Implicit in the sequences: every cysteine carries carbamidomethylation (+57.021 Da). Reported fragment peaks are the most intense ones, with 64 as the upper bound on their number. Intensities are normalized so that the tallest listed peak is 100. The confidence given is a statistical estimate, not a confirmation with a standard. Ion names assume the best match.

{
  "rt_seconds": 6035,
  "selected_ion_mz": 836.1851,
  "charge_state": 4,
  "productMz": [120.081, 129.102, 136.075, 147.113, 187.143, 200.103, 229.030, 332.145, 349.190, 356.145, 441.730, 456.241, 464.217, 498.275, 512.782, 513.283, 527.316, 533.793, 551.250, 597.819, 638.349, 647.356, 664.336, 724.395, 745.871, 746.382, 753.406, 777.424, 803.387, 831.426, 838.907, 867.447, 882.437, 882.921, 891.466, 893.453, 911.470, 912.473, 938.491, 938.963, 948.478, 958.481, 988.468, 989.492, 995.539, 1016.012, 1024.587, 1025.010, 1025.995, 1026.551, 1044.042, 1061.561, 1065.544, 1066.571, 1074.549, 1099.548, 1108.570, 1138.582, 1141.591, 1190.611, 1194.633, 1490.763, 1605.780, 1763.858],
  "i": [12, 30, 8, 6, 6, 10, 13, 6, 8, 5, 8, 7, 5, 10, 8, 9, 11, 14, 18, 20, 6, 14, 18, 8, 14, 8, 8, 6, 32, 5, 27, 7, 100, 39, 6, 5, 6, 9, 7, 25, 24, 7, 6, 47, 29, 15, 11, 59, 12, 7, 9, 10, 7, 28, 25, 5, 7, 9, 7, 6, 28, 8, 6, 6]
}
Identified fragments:
| m/z | ion |
|---|---|
| 129.102 | y1-H2O |
| 147.113 | y1 |
| 200.103 | int. AQ |
| 349.190 | y3 |
| 356.145 | int. PEE |
| 441.730 | b8(2+) |
| 464.217 | y4 |
| 498.275 | b9(2+) |
| 527.316 | b5 |
| 533.793 | b10(2+) |
| 551.250 | y5 |
| 597.819 | b11(2+) |
| 638.349 | b12-H2O(2+) |
| 647.356 | b12(2+) |
| 664.336 | y6 |
| 724.395 | b14-H2O(2+) |
| 745.871 | y14(2+) |
| 753.406 | b7 |
| 777.424 | y7 |
| 803.387 | y15(2+) |
| 838.907 | y16(2+) |
| 882.437 | y17(2+) |
| 891.466 | y8 |
| 893.453 | b26(3+) |
| 938.963 | y18(2+) |
| 948.478 | y9 |
| 989.492 | y19(2+) |
| 995.539 | b9 |
| 1016.012 | y20-H2O(2+) |
| 1025.010 | y20(2+) |
| 1061.561 | y10 |
| 1065.544 | y21-H2O(2+) |
| 1066.571 | b10 |
| 1074.549 | y21(2+) |
| 1138.582 | y22(2+) |
| 1190.611 | y11 |
| 1194.633 | b11 |
| 1490.763 | y14 |
| 1605.780 | y15 |
| 1763.858 | y17 |
First choice: KPVTTPEEIAQVATISAN(+0.98)GDKEIGNIISDAMK [98%]
Elemental formula: C143H241N37O52S
Precursor error: +1.2 ppm
Explained intensity: 77%
Bonds covered: 23 of 31
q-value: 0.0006
Source protein: 60 kDa heat shock protein, mitochondrial (HSPD1, P10809)
Position in protein: 160-191
Species: Homo sapiens
Measured neutral mass: 3340.711 Da
Residues whose order the peaks leave open: K1-T5, P6-E7, G19-K21, A30-M31

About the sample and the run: Species of origin: Homo sapiens. Experimental condition: material: frontal cortex; clinical group: Alzheimer's disease. The protease used was Lys-N. Peptides were fragmented with HCD and the spectra were recorded on Orbitrap Eclipse.